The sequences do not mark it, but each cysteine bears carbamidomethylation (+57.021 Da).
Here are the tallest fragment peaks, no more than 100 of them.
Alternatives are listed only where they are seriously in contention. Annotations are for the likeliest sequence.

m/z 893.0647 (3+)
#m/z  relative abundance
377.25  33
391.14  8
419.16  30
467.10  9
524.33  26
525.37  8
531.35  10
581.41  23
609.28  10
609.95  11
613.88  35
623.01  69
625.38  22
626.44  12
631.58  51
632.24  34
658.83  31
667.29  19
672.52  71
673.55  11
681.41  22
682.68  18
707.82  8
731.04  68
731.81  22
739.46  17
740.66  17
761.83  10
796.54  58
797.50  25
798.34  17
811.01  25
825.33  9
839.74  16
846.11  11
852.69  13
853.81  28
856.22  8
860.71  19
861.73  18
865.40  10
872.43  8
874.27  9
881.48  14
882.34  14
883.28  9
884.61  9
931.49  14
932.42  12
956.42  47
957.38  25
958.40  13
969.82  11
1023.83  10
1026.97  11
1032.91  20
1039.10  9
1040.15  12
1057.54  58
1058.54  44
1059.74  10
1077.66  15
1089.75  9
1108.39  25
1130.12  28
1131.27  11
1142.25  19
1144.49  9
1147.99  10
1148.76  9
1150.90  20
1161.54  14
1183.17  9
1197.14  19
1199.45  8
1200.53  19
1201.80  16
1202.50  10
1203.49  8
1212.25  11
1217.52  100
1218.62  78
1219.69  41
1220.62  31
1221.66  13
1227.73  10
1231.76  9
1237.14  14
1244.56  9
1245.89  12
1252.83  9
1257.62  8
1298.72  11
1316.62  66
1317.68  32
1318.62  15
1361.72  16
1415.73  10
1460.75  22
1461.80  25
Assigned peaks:
ion	m/z
y3	377.25
y4	524.33
y5	625.38
y6	739.46
y7	796.54
y8	956.42
y9	1057.54
y10	1217.52
y11	1316.62
y11(2+)	658.83
y12	1415.73
y19(2+)	1130.12
b4	419.16
b8	931.49
b10	1161.54
b10(2+)	581.41
b11(2+)	631.58
b12	1361.72
b12(2+)	681.41
b13	1460.75
b13(2+)	731.04
b14(2+)	811.01
b18(2+)	1026.97
b19(2+)	1077.66
b21(2+)	1201.80
y10-17	1200.53
b10-17	1144.49
b11-18	1244.56
b12-18(2+)	672.52
y4 isotope	525.37
y5 isotope	626.44
y7 isotope	797.50
y8 isotope	957.38
y9 isotope	1058.54
y10 isotope	1218.62
y11 isotope	1317.68
b13 isotope	1461.80
Top candidate: [-17.0265]-QGIHPDYHETTVVCTCGNTFTTR
P(correct): 99%
Modified residues: cyclisation to pyroglutamate on the N-terminus
Calculated mass: 2676.1697 Da
Explained intensity: 55%
Bond coverage: 14 of 22
Species: Cutibacterium granulosum
Stretches of unproven order: Q1-H4, P5-H8, E9-T10, T22-R23

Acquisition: The sample was obtained from Cutibacterium granulosum DSM 20700. Enzymatic digestion was performed using trypsin. Data were collected with CID fragmentation on Orbitrap Fusion Lumos. The fragment scans are low resolution (about ±0.5 m/z).